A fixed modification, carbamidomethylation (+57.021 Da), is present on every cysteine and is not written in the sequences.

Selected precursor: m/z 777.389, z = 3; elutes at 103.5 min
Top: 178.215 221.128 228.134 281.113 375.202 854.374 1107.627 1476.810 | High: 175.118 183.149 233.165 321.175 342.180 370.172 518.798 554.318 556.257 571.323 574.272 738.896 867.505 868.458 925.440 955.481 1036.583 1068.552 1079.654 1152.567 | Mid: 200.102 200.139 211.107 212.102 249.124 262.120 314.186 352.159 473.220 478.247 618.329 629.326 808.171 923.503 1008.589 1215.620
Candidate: RKPADLQNLAPGTNPPFMTFD (0.90)
Elemental formula: C104H160N28O31S | Monoisotopic mass: 2329.1525 Da | Backbone bonds with an ion: 5 of 20 | Protein: Chloride intracellular channel protein 6 (CLIC6, Q96NY7) | Protein's organism: Homo sapiens | Measured neutral mass: 2329.145 Da | Stretches of unproven order: R1-N8, P11-N14, P15-T19, F20-D21
Annotated peaks: 1107.627: b10, 854.374: y7, 281.113: y2, 1476.810: b14, 370.172: int PGTN, 554.318: b10(2+), 342.180: int PPF, 738.896: b14(2+), 1036.583: b9, 574.272: int PPFMT, 518.798: b9(2+), 473.220: int PPFM, 923.503: b8, 1008.589: a9

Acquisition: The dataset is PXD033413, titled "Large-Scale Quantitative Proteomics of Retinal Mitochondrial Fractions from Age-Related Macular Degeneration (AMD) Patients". Sample species: Homo sapiens. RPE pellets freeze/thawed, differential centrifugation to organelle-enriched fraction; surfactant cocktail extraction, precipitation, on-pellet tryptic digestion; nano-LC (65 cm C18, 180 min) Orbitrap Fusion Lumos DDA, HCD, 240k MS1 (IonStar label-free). Sample details: material: retinal pigment epithelium, organelle-enriched fraction; clinical group: early AMD (Minnesota Grading System stage 2). Proteins were subjected to digestion with trypsin. The experiment used Orbitrap Fusion Lumos as its mass spectrometer.